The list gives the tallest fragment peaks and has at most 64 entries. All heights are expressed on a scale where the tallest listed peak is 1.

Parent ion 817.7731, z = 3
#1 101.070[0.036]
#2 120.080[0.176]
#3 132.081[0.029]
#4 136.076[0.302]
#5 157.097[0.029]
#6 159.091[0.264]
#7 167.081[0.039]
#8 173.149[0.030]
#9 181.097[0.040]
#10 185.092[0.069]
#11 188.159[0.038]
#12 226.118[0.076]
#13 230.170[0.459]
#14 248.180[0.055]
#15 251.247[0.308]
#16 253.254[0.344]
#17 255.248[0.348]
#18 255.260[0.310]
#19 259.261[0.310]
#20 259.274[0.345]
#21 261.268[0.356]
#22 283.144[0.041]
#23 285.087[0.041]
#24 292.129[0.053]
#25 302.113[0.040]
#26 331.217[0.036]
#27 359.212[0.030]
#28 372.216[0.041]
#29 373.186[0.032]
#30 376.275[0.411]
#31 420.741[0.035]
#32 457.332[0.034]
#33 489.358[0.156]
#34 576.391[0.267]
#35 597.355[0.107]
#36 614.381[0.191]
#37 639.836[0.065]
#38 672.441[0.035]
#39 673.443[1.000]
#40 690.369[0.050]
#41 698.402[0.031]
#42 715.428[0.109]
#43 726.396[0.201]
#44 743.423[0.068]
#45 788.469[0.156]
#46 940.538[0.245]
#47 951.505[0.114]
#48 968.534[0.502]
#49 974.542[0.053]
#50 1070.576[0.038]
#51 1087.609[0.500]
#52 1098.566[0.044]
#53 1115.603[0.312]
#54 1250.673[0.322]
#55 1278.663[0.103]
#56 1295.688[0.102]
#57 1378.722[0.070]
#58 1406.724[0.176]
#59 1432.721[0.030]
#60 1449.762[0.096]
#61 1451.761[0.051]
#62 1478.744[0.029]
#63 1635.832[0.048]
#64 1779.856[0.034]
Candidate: [+229.1629]-IRDEPQFYQAWDPSIK[+229.1629] (prob. 0.99)
Elemental formula: C108[13C]8H173N25[15N]2O31; Monoisotopic mass: 2450.3000 Da; Cleavages seen: 13 of 15; Source protein: Uncharacterized protein (MGAL_10B027345, A0A8B6CYL1); Location: 181-196; Precursor neutral mass: 2450.297 Da
Peaks accounted for: 101.070 [Q immonium] | 120.080 [F immonium] | 136.076 [Y immonium] | 157.097 [int(PS-CO)] | 159.091 [W immonium] | 167.081 [int(PS-H2O)] | 185.092 [int(PS)] | 226.118 [int(PQ)] | 230.170 [whole tag] | 292.129 [int(YQ)] | 302.113 [int(WD)] | 372.216 [b4++] | 373.186 [int(PQF)] | 376.275 [y1] | 420.741 [b5++] | 489.358 [y2] | 576.391 [y3] | 597.355 [b3-NH3] | 614.381 [b3] | 639.836 [b8++] | 673.443 [y4] | 715.428 [a4] | 726.396 [b4-NH3] | 743.423 [b4] | 788.469 [y5] | 940.538 [a6] | 951.505 [b6-NH3] | 968.534 [b6] | 974.542 [y6] | 1087.609 [a7] | 1098.566 [b7-NH3] | 1115.603 [b7] | 1250.673 [a8] | 1278.663 [b8] | 1378.722 [a9] | 1406.724 [b9]

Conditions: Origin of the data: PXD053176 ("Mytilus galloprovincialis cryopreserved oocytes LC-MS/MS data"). The specimen is from Mytilus galloprovincialis. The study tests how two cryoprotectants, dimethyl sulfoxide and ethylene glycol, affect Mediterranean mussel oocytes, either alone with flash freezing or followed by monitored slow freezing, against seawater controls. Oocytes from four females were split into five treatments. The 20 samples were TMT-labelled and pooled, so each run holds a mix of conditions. The sample: material: oocytes; multiplexed conditions: seawater control, DMSO 1.5 M, ethylene glycol 1.5 M, each cryoprotectant with flash freezing or monitored slow freezing; fraction: 5. Protease for the digest: trypsin. Which instrument? LTQ Orbitrap Elite.